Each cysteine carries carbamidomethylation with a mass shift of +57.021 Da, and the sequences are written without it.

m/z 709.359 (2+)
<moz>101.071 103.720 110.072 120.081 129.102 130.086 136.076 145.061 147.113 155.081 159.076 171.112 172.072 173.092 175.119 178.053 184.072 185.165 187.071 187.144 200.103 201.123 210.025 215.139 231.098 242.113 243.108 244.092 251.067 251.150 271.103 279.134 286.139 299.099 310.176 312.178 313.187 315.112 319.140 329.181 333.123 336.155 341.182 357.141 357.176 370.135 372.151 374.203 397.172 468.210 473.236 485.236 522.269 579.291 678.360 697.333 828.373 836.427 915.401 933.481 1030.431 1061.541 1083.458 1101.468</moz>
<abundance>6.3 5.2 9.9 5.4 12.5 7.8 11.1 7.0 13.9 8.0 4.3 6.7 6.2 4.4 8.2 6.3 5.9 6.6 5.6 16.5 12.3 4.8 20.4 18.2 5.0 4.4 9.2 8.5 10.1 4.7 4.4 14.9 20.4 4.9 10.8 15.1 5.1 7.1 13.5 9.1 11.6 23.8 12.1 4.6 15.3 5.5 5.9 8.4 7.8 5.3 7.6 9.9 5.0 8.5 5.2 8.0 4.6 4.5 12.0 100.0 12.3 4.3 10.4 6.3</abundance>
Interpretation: LGDAQPSAVATTMR
Reliability: high
Monoisotopic mass: 1416.7031 Da
Intensity explained: 34%
Cleavages seen: 8 of 13
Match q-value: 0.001
Taxon: Porites lobata
Neutral mass: 1416.703 Da
Order not shown by the fragments: L1-G2, S7-A8, A10-M13
Peak annotations: {"101.071": "imm Q", "171.112": "b2", "175.119": "y1", "244.092": "internal GDA", "286.139": "b3", "329.181": "a4", "357.176": "b4", "372.151": "internal GDAQ", "468.210": "b5-NH3", "485.236": "b5", "522.269": "y10-H2O²⁺", "579.291": "y5", "678.360": "y6", "836.427": "y8", "933.481": "y9", "1061.541": "y10"}

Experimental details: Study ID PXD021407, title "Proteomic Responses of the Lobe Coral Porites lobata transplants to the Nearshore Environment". Sample origin: Porites lobata. Coral host S9 fraction in 6 M urea, centrifuged to remove zooxanthellae; reduced, alkylated, trypsin-digested; nanoLC C18 (5-35% acetonitrile, 90 min) on Q Exactive, top-20 DDA, triplicate injections, QC every 5th injection. Protease for the digest: trypsin. Spectra were acquired by HCD fragmentation; the instrument was Q Exactive.